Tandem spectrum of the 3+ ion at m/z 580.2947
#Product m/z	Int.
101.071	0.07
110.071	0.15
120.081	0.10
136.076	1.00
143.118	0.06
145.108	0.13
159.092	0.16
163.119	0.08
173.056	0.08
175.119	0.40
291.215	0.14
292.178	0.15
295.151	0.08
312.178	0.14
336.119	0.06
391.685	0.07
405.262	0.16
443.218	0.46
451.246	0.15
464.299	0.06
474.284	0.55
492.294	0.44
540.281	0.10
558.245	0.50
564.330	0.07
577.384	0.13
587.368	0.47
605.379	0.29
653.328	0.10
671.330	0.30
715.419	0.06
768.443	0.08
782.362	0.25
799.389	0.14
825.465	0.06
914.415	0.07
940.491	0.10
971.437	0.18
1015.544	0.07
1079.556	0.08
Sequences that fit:
  [iTRAQ4plex]-FLSLYGDQLDMHR (confidence 0.99)
Mods: an iTRAQ 4-plex tag on the N-terminus; Molecular formula: C75[13C]3H119N20[15N]O22S; Precursor error: -0.4 ppm; Intensity explained: 86%; Protein's organism: Mus musculus; Measured neutral mass: 1737.862 Da; Order not fixed by the main ion series: none
Peak assignments: {"Imm-Q": 101.071, "Imm-H": 110.071, "Imm-F": 120.081, "Imm-Y": 136.076, "intact tag": 145.108, "internal GD": 173.056, "y1": 175.119, "b1": 292.178, "y2-NH3": 295.151, "y2": 312.178, "internal YGD": 336.119, "y6-NH3++": 391.685, "b2": 405.262, "y3": 443.218, "a3": 464.299, "b3-H2O": 474.284, "b3": 492.294, "y4": 558.245, "a4": 577.384, "b4-H2O": 587.368, "b4": 605.379, "y5": 671.330, "b5": 768.443, "y6-NH3": 782.362, "y6": 799.389, "b6": 825.465, "y7": 914.415, "b7": 940.491, "y8": 971.437}

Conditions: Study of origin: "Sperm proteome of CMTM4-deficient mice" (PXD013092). The sample was sourced from Mus musculus. The enzyme used for digestion was trypsin. Mass spectrometer used: Q Exactive.